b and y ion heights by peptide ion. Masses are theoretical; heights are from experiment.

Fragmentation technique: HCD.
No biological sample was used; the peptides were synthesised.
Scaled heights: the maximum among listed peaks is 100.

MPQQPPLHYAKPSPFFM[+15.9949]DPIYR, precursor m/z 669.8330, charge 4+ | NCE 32
175.119; I=10.6 y(1)
229.101; I=3.6 b(2)
274.663; I=7.6 y(4)(2+)
338.182; I=4.4 y(2)
357.159; I=5.6 b(3)
405.694; I=1.8 y(6)(2+)
465.237; I=4.0 b(8)(2+)
479.229; I=4.0 y(7)(2+)
485.218; I=10.4 b(4)
524.938; I=1.8 b(14)(3+)
546.768; I=1.2 b(9)(2+)
548.319; I=100.0 y(4)
573.961; I=1.4 b(15)(3+)
582.270; I=4.1 b(5)
582.287; I=4.1 b(10)(2+)
583.289; I=1.3 y(14)(3+)
601.289; I=13.7 y(9)(2+)
622.984; I=2.0 b(16)(3+)
628.975; I=3.4 y(15)(3+)
646.334; I=1.1 b(11)(2+)
663.346; I=20.5 y(5)
666.670; I=4.0 y(16)(3+)
693.332; I=5.3 y(11)(2+)
699.021; I=1.1 y(17)(3+)
731.371; I=14.3 y(18)(3+)
738.377; I=3.7 b(13)(2+)
757.379; I=2.3 y(12)(2+)
792.407; I=6.3 b(7)
792.898; I=2.5 y(13)(2+)
810.381; I=17.7 y(6)
849.095; I=5.4 y(21)(3+)
860.437; I=1.5 b(15)(2+)
874.429; I=5.6 y(14)(2+)
933.972; I=1.5 b(16)(2+)
942.959; I=4.2 y(15)(2+)
957.450; I=15.4 y(7)
999.501; I=3.9 y(16)(2+)
1048.027; I=3.0 y(17)(2+)
1096.553; I=14.3 y(18)(2+)
1104.518; I=4.9 y(8)
1160.583; I=2.3 y(19)(2+)
1201.571; I=6.1 y(9)
1224.612; I=2.3 y(20)(2+)
1288.603; I=1.2 y(10)
1385.656; I=9.5 y(11)

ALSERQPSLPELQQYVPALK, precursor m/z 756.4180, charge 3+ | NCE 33
147.113; I=16.8 y(1)
185.128; I=12.2 b(2)
260.197; I=13.8 y(2)
272.160; I=8.0 b(3)
331.234; I=4.8 y(3)
428.287; I=100.0 y(4)
527.355; I=10.1 y(5)
540.296; I=4.9 b(10)(2+)
557.304; I=4.3 b(5)
604.817; I=5.1 b(11)(2+)
643.361; I=22.5 y(11)(2+)
685.363; I=13.7 b(6)
690.419; I=19.4 y(6)
725.388; I=4.3 b(13)(2+)
789.418; I=5.3 b(14)(2+)
818.477; I=20.1 y(7)
869.448; I=20.8 b(8)
946.536; I=13.6 y(8)
982.532; I=71.3 b(9)
1042.063; I=5.5 y(18)(2+)
1059.620; I=10.2 y(9)
1188.662; I=5.9 y(10)
1208.627; I=14.7 b(11)
1285.715; I=8.2 y(11)
1321.711; I=6.2 b(12)

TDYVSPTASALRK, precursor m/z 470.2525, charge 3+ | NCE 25
147.113; I=1.3 y(1)
217.082; I=43.3 b(2)
244.171; I=0.5 y(4)(2+)
287.687; I=2.4 y(5)(2+)
303.214; I=1.0 y(2)
323.206; I=1.9 y(6)(2+)
373.730; I=2.4 y(7)(2+)
380.145; I=13.1 b(3)
416.298; I=2.8 y(3)
422.256; I=47.7 y(8)(2+)
465.772; I=98.2 y(9)(2+)
479.214; I=2.1 b(4)
487.335; I=4.5 y(4)
515.306; I=44.1 y(10)(2+)
566.246; I=1.9 b(5)
574.367; I=13.3 y(5)
596.838; I=100.0 y(11)(2+)
654.351; I=29.5 y(12)(2+)
746.452; I=5.7 y(7)
843.505; I=21.3 y(8)
930.537; I=21.6 y(9)
1029.605; I=1.4 y(10)

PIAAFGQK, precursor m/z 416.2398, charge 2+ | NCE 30
147.113; I=10.6 y(1)
211.144; I=23.0 b(2)
240.134; I=3.8 y(4)(2+)
275.171; I=3.7 y(2)
282.181; I=7.9 b(3)
332.193; I=16.1 y(3)
353.218; I=5.5 b(4)
479.261; I=15.9 y(4)
500.287; I=1.7 b(5)
550.298; I=17.4 y(5)
621.336; I=100.0 y(6)
734.420; I=35.4 y(7)

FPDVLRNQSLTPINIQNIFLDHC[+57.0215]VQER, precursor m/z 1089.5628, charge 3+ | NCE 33
175.119; I=25.3 y(1)
245.128; I=5.2 b(2)
304.162; I=5.1 y(2)
360.155; I=8.6 b(3)
414.693; I=8.3 y(6)(2+)
432.220; I=12.8 y(3)
459.224; I=4.8 b(4)
528.748; I=7.9 y(8)(2+)
529.275; I=6.2 b(9)(2+)
531.289; I=8.4 y(4)
572.308; I=6.2 b(5)
585.817; I=5.1 b(10)(2+)
602.282; I=13.7 y(9)(2+)
636.341; I=10.5 b(11)(2+)
658.824; I=4.3 y(10)(2+)
684.867; I=10.0 b(12)(2+)
691.319; I=23.0 y(5)
715.846; I=4.3 y(11)(2+)
728.409; I=8.2 b(6)
741.409; I=3.1 b(13)(2+)
798.431; I=8.0 b(14)(2+)
828.378; I=100.0 y(6)
836.417; I=5.4 y(13)(2+)
842.452; I=2.9 b(7)
854.973; I=7.2 b(15)(2+)
943.405; I=38.6 y(7)
970.510; I=9.3 b(8)
976.023; I=2.7 b(17)(2+)
998.507; I=4.9 y(16)(2+)
1056.489; I=34.4 y(8)
1170.627; I=21.0 b(10)
1203.557; I=67.2 y(9)
1271.674; I=60.2 b(11)
1288.685; I=2.9 b(22)(2+)
1316.642; I=18.1 y(10)
1430.685; I=32.7 y(11)
1481.811; I=8.5 b(13)
1558.743; I=11.9 y(12)
1595.854; I=9.6 b(14)
1671.827; I=5.7 y(13)
1785.870; I=3.5 y(14)
1836.997; I=3.5 b(16)

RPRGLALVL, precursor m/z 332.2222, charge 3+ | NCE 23
132.102; I=30.5 y(1)
231.170; I=2.1 y(2)
234.146; I=0.3 b(4)(2+)
326.206; I=16.8 b(6)(2+)
382.748; I=100.0 b(7)(2+)
432.282; I=67.3 b(8)(2+)
651.405; I=2.5 b(6)
764.489; I=12.9 b(7)

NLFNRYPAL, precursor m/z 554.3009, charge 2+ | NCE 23
132.102; I=4.8 y(1)
203.139; I=0.3 y(2)
228.134; I=36.0 b(2)
300.192; I=25.4 y(3)
375.203; I=13.7 b(3)
404.709; I=4.7 b(6)(2+)
440.737; I=6.6 y(7)(2+)
453.235; I=8.0 b(7)(2+)
463.255; I=4.4 y(4)
488.754; I=17.5 b(8)(2+)
489.246; I=7.4 b(4)
497.279; I=6.5 y(8)(2+)
619.356; I=4.9 y(5)
645.347; I=6.0 b(5)
733.399; I=33.0 y(6)
808.410; I=34.5 b(6)
880.468; I=100.0 y(7)
976.500; I=8.0 b(8)
993.552; I=0.9 y(8)

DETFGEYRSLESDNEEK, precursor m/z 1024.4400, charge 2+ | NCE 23
147.113; I=6.5 y(1)
276.155; I=24.1 y(2)
519.241; I=46.9 y(4)
685.315; I=5.6 y(11)(2+)
721.300; I=24.5 y(6)
778.347; I=4.4 y(13)(2+)
850.342; I=4.6 y(7)
902.405; I=46.0 y(15)(2+)
951.387; I=18.5 b(16)(2+)
966.927; I=100.0 y(16)(2+)
998.421; I=6.3 b(8)
1327.580; I=22.6 b(11)
1529.639; I=23.4 b(13)

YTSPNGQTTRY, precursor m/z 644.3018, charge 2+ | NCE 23
182.081; I=20.6 y(1)
265.118; I=27.1 b(2)
338.182; I=2.8 y(2)
352.150; I=7.9 b(3)
420.204; I=1.3 y(7)(2+)
439.230; I=3.3 y(3)
468.730; I=58.1 y(8)(2+)
512.246; I=100.0 y(9)(2+)
540.278; I=10.3 y(4)
553.765; I=21.2 b(10)(2+)
562.770; I=8.8 y(10)(2+)
620.267; I=1.3 b(6)
668.336; I=2.6 y(5)
725.358; I=6.3 y(6)
748.326; I=1.1 b(7)
839.401; I=3.6 y(7)
849.374; I=0.8 b(8)
936.453; I=37.1 y(8)
950.421; I=0.5 b(9)
1023.485; I=28.3 y(9)
1124.533; I=3.4 y(10)

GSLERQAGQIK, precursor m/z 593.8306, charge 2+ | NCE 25
147.113; I=73.2 y(1)
260.197; I=35.4 y(2)
400.741; I=32.0 y(7)(2+)
445.277; I=20.8 y(4)
464.236; I=33.2 b(9)(2+)
516.314; I=6.2 y(5)
520.778; I=9.5 b(10)(2+)
521.804; I=6.4 y(9)(2+)
742.384; I=24.8 b(7)
799.406; I=10.0 b(8)
927.464; I=100.0 b(9)
1040.548; I=88.7 b(10)

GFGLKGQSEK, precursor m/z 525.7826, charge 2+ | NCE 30
147.113; I=71.8 y(1)
205.097; I=24.8 b(2)
262.119; I=47.4 b(3)
338.685; I=6.5 y(6)(2+)
363.187; I=10.7 y(3)
375.203; I=20.6 b(4)
423.738; I=100.0 y(8)(2+)
497.272; I=37.4 y(9)(2+)
503.298; I=33.4 b(5)
548.267; I=66.8 y(5)
676.362; I=71.7 y(6)
775.410; I=12.9 b(8)
789.446; I=12.7 y(7)
846.468; I=61.9 y(8)
904.452; I=33.0 b(9)

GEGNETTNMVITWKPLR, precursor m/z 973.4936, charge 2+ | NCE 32
175.119; I=23.5 y(1)
187.071; I=12.3 b(2)
244.093; I=8.7 b(3)
358.136; I=4.7 b(4)
385.256; I=92.0 y(3)
487.178; I=11.1 b(5)
513.351; I=45.2 y(4)
588.226; I=5.3 b(6)
699.430; I=31.1 y(5)
730.408; I=6.2 y(12)(2+)
800.478; I=100.0 y(6)
880.462; I=11.9 y(15)(2+)
913.562; I=99.2 y(7)
934.357; I=7.0 b(9)
1012.630; I=78.1 y(8)
1143.671; I=47.9 y(9)
1257.714; I=56.7 y(10)
1358.761; I=67.0 y(11)
1459.809; I=60.4 y(12)
1588.852; I=15.6 y(13)

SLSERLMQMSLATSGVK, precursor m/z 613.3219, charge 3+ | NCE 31
147.113; I=28.7 y(1)
201.123; I=29.8 b(2)
390.235; I=5.5 y(4)
491.282; I=6.6 y(5)
562.320; I=27.3 y(6)
573.299; I=3.9 b(5)
675.404; I=17.8 y(7)
762.436; I=28.2 y(8)
817.424; I=14.9 b(7)
819.421; I=100.0 y(15)(2+)
893.476; I=19.8 y(9)
945.482; I=20.3 b(8)

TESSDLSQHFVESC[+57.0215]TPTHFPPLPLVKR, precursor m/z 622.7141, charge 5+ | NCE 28
175.119; I=11.2 y(1)
201.645; I=2.0 y(3)(2+)
231.098; I=98.6 b(2)
303.214; I=3.4 y(2)
306.713; I=93.4 y(5)(2+)
318.130; I=7.6 b(3)
402.282; I=14.9 y(3)
460.308; I=25.2 y(8)(2+)
467.950; I=3.0 y(12)(3+)
515.366; I=15.8 y(4)
533.842; I=2.7 y(9)(2+)
612.419; I=100.0 y(5)
701.422; I=20.3 y(12)(2+)
724.320; I=3.2 b(13)(2+)
730.985; I=15.7 b(19)(3+)
751.946; I=5.9 y(13)(2+)
754.733; I=7.2 y(19)(3+)
797.419; I=6.1 y(20)(3+)
822.556; I=6.2 y(7)
826.430; I=20.5 y(21)(3+)
831.961; I=7.2 y(14)(2+)
864.125; I=11.8 y(22)(3+)
875.477; I=12.1 y(15)(2+)
902.467; I=27.1 y(23)(3+)
919.609; I=19.5 y(8)
931.478; I=10.2 y(24)(3+)
939.998; I=13.9 y(16)(2+)
989.533; I=6.2 y(17)(2+)
1063.067; I=3.1 y(18)(2+)